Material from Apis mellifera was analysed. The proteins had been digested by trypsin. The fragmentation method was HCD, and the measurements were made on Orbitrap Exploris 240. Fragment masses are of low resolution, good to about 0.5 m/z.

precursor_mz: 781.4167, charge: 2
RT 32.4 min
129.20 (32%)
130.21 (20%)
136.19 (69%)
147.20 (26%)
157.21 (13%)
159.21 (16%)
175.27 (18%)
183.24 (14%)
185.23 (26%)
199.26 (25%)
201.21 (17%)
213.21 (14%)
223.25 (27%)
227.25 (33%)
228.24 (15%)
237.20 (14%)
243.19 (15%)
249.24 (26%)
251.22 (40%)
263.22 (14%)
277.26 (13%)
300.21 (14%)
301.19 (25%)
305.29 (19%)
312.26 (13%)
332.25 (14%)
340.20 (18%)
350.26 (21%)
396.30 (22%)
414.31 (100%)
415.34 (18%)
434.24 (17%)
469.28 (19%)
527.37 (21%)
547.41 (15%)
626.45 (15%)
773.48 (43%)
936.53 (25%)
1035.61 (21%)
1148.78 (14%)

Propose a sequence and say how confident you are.
LYHLVYPEIESAK
Estimated confidence: 99%
Other candidates: none close

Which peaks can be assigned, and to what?
y1-H2O at 129.20 | Imm-Y at 136.19 | y1 at 147.20 | y2-NH3 at 201.21 | a2 at 249.24 | b2 at 277.26 | y3 at 305.29 | b3-H2O at 396.30 | b3 at 414.31 | b3 isotope at 415.34 | y4 at 434.24 | b4 at 527.37 | y5 at 547.41 | b5 at 626.45 | y7 at 773.48 | y8 at 936.53 | y9 at 1035.61 | y10 at 1148.78